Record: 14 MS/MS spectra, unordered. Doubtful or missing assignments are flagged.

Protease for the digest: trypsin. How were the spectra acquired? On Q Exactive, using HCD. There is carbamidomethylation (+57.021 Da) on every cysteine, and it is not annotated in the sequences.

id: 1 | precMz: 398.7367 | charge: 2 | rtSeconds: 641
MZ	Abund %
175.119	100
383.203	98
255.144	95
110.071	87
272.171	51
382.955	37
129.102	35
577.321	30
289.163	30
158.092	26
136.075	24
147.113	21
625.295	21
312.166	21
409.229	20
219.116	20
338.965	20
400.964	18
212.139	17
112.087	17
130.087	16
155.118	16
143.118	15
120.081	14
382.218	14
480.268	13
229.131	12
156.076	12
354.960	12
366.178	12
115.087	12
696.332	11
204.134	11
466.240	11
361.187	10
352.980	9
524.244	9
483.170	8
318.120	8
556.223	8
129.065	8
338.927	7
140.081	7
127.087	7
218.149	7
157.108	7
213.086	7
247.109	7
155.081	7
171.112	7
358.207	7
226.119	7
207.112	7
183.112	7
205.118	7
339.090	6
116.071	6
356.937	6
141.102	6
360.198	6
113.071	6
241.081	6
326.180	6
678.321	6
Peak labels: 110.071 = immonium H, 129.102 = y1-H2O, 130.087 = y1-NH3, 147.113 = y1, 218.149 = y2, 466.240 = b5
Assignment: HSGALLAK
Est. probability: 45%

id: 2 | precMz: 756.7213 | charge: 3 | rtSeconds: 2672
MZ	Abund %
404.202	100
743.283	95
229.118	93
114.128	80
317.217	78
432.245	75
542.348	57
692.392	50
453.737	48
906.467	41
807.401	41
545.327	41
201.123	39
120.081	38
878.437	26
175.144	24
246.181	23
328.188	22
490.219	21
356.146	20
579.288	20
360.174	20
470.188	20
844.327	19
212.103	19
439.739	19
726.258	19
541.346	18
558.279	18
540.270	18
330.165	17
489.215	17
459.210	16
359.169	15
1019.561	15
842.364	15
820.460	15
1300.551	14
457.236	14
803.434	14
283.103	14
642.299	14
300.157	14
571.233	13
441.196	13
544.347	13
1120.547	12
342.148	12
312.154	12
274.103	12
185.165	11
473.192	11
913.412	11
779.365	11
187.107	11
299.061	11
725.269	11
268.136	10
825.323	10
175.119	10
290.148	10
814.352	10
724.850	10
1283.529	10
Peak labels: nothing assigned
Assignment: unidentified

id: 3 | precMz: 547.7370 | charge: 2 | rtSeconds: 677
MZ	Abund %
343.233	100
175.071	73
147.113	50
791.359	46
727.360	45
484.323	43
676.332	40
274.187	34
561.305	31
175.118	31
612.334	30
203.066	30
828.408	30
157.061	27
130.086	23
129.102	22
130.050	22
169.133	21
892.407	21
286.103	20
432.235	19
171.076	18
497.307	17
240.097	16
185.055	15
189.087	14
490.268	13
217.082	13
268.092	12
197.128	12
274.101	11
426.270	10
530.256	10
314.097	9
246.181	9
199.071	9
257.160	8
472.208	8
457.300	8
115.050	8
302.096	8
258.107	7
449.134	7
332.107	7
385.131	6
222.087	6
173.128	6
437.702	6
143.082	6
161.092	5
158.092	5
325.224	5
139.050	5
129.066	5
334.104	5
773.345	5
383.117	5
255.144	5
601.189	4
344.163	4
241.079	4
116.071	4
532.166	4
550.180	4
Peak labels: 129.102 = y1-H2O, 130.086 = y1-NH3, 147.113 = y1, 161.092 = int. ST-CO, 169.133 = int. PV-CO, 171.076 = int. ST-H2O, 175.071 = a2, 185.055 = b2-H2O, 189.087 = int. ST, 197.128 = int. PV, 199.071 = int. TD-H2O, 203.066 = b2, 217.082 = int. TD, 246.181 = y2, 286.103 = b3-H2O, 302.096 = int. DDA, 314.097 = int. TDD-H2O, 325.224 = y3-H2O, 332.107 = int. TDD, 334.104 = int. DAM[Oxidation], 343.233 = y3, 344.163 = int. M[Oxidation]PV, 426.270 = y4-CH4SO, 437.702 = y8-H2O++, 449.134 = int. DDAM[Oxidation], 490.268 = y4, 497.307 = y5-CH4SO, 561.305 = y5, 612.334 = y6-CH4SO, 676.332 = y6, 727.360 = y7-CH4SO, 773.345 = y7-H2O, 791.359 = y7, 828.408 = y8-CH4SO, 892.407 = y8
Assignment: DSTDDAM[Oxidation]PVK
Est. probability: 95%

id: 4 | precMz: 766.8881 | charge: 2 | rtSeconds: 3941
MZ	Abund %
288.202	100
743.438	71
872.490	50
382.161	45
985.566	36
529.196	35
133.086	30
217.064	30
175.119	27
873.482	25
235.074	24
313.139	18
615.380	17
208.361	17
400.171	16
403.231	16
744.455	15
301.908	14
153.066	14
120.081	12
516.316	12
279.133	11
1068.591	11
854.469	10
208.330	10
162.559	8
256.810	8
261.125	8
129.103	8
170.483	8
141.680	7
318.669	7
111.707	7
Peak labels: nothing assigned
Assignment: no peptide assigned

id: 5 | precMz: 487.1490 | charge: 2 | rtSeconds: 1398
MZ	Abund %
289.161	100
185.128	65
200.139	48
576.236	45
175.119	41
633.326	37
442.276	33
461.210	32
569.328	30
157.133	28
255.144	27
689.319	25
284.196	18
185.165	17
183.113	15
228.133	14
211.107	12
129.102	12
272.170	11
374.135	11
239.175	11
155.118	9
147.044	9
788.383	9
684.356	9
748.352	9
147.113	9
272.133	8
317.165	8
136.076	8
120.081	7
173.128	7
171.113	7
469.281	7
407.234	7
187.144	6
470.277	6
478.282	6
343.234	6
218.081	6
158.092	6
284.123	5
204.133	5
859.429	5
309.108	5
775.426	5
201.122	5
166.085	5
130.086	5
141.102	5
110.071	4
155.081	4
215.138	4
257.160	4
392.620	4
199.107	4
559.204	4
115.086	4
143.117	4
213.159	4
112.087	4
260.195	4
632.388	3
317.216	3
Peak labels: nothing assigned
Assignment: no confident match

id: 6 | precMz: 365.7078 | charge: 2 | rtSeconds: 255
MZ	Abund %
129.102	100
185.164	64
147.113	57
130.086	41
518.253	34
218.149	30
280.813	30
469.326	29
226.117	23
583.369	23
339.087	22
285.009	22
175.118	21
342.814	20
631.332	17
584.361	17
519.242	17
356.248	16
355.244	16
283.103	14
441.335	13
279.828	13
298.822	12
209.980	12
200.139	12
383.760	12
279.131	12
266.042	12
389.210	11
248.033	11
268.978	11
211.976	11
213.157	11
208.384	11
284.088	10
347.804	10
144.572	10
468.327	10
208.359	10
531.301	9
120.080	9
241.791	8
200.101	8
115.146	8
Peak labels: 129.102 = y1-H2O, 130.086 = y1-NH3, 147.113 = y1, 185.164 = a2, 200.139 = y2-H2O, 213.157 = b2, 218.149 = y2, 389.210 = y4, 518.253 = y5, 631.332 = y6
Assignment: VLEGNAK
Est. probability: 90%

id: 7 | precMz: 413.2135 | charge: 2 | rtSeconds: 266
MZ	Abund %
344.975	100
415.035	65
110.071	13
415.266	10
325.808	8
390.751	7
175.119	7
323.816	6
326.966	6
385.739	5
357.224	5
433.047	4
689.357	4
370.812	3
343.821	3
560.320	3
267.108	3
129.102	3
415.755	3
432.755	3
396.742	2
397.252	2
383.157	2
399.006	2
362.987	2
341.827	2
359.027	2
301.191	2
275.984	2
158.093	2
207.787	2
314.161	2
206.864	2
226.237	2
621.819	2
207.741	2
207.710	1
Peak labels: nothing assigned
Assignment: unassigned

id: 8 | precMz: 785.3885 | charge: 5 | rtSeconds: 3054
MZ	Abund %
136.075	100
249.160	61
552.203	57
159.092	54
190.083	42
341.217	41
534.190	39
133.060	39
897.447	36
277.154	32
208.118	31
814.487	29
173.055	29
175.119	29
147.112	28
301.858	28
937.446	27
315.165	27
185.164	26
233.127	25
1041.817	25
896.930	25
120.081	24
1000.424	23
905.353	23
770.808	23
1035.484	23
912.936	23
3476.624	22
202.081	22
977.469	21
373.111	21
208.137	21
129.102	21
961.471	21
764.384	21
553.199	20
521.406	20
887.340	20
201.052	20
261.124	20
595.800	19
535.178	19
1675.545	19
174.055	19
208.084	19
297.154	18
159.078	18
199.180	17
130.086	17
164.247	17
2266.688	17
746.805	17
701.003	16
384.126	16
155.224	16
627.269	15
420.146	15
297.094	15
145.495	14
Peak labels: nothing assigned
Assignment: not identified

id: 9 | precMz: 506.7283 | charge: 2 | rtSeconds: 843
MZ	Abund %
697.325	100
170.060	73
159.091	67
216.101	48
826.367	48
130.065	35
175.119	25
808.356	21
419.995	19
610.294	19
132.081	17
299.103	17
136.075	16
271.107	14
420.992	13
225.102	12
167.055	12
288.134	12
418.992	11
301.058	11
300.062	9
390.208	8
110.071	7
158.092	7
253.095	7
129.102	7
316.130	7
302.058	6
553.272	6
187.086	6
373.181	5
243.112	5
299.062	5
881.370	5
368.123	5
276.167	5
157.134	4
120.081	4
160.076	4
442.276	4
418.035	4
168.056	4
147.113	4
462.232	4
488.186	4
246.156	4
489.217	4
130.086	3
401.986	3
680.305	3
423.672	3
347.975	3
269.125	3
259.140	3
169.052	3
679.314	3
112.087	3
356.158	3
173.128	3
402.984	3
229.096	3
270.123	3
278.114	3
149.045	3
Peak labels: nothing assigned
Assignment: no peptide assigned

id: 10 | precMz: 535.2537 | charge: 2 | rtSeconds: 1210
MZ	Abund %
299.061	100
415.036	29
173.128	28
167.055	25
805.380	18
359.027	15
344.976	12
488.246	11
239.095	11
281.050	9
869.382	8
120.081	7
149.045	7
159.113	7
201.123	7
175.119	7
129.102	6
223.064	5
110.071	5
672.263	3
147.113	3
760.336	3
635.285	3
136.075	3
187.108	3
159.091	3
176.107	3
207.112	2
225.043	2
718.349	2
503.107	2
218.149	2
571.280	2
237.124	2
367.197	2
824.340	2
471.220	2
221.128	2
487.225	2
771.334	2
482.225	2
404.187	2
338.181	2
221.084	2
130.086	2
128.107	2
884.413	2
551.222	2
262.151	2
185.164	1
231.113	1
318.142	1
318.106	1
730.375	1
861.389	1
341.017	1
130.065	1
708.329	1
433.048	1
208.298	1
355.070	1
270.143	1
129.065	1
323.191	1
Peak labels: 120.081 = immonium F, 173.128 = a2, 175.119 = y1, 201.123 = b2, 270.143 = b3-H2O, 318.142 = y5++, 471.220 = y4-NH3, 488.246 = y4, 571.280 = y5-CH4SO, 635.285 = y5, 718.349 = y6-CH4SO, 805.380 = y7-CH4SO, 869.382 = y7
Assignment: TVSFM[Oxidation]PSER
Est. probability: 55%

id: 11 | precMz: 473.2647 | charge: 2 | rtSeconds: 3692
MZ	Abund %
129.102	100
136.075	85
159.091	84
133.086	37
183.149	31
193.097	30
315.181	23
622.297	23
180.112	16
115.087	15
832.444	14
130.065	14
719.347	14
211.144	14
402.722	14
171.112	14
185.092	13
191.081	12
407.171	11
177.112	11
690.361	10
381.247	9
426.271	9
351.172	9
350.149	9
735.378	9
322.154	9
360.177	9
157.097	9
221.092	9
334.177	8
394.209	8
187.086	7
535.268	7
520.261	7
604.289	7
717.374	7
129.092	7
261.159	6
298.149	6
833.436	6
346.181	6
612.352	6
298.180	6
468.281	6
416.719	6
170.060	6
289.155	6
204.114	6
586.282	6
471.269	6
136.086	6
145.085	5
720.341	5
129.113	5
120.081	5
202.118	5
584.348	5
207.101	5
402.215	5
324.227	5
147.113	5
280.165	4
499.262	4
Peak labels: nothing assigned
Assignment: none found

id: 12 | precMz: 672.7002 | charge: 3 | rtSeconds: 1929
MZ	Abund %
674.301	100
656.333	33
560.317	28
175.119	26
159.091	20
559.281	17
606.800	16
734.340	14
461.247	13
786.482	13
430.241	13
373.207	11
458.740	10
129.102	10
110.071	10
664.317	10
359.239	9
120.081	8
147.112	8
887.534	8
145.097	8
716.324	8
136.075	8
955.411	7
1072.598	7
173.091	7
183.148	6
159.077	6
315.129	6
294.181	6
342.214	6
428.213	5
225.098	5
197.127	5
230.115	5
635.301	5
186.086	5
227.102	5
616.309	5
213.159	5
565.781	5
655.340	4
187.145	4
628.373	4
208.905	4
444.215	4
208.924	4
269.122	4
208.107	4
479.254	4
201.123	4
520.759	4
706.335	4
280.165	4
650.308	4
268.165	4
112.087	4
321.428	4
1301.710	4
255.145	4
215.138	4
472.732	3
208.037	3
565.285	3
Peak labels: 110.071 = immonium H, 112.087 = immonium R-NH3, 145.097 = a2, 159.091 = immonium W, 173.091 = b2, 175.119 = y1, 268.165 = int. PLG, 444.215 = y4-NH3, 461.247 = y4, 472.732 = b8++, 560.317 = y5, 565.285 = b10++, 606.800 = b11-H2O++, 716.324 = b6-H2O, 734.340 = b6, 786.482 = y7, 887.534 = y8, 1072.598 = y10
Assignment: TAWHTHPLGQTLIVTQGR
Est. probability: 90%

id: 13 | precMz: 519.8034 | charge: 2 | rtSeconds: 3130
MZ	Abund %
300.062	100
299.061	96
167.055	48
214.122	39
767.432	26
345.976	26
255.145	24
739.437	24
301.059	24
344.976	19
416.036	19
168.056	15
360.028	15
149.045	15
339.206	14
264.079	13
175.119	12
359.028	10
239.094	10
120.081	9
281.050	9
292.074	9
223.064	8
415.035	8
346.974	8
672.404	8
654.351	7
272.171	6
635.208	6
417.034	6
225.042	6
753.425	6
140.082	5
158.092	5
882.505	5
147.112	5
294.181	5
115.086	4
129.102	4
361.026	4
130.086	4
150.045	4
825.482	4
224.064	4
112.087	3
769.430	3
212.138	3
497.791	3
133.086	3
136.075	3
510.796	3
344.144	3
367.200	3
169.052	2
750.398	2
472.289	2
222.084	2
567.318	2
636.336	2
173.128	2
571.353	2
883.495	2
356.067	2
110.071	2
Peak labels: nothing assigned
Assignment: unidentified

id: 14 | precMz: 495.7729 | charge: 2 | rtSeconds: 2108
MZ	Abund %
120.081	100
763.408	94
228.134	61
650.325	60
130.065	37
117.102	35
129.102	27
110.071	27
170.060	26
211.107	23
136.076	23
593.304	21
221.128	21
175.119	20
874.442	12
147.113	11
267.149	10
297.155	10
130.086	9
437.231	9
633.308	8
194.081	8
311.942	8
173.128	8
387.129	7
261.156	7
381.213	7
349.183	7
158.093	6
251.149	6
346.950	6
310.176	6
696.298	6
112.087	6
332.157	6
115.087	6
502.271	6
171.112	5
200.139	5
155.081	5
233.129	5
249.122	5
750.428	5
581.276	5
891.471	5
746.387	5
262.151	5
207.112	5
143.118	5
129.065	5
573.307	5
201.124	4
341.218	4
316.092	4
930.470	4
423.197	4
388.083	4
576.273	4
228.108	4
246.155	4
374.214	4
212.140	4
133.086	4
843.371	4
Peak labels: 112.087 = immonium R-NH3, 120.081 = immonium F, 143.118 = int. LG-CO, 155.081 = int. GP, 158.093 = y1-NH3, 171.112 = int. LG, 175.119 = y1, 200.139 = a2, 211.107 = b2-NH3, 228.134 = b2, 262.151 = y2, 297.155 = y5++, 332.157 = y3-NH3, 341.218 = b3, 349.183 = y3, 381.213 = b4-NH3, 437.231 = y8-H2O++, 576.273 = y5-NH3, 593.304 = y5, 650.325 = y6, 746.387 = y7-NH3, 763.408 = y7, 874.442 = y8-NH3, 891.471 = y8
Assignment: VQLGPFSSR
Est. probability: 98%